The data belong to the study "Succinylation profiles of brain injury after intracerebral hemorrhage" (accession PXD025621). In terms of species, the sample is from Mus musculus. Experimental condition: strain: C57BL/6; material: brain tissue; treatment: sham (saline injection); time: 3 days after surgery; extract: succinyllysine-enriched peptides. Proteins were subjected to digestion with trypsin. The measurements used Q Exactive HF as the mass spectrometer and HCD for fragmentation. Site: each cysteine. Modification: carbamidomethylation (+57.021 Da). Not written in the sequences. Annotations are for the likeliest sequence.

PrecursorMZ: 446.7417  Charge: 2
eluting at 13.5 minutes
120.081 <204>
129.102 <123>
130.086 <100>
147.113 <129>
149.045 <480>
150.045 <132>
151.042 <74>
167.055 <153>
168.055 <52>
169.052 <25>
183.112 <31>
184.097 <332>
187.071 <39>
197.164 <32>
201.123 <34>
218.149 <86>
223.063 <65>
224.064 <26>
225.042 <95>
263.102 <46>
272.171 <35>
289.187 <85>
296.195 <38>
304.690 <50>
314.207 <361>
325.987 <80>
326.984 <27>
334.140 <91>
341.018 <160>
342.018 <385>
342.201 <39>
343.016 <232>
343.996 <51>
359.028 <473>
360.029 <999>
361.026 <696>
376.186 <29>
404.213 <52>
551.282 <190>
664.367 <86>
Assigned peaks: 147.11 (y1+) | 218.15 (y2+) | 289.19 (y3+) | 404.21 (y4+) | 551.28 (y5+) | 664.37 (y6+) | 342.20 (b2+) | 129.10 (y1-H2O+) | 130.09 (y1-NH3+) | 201.12 (a1+) | 314.21 (a2+) | 334.14 (int FDA) | 376.19 (int IFD) | 120.08 (imm(F))
Match: K(+100.02)IFDAAK
Est. probability: 0.75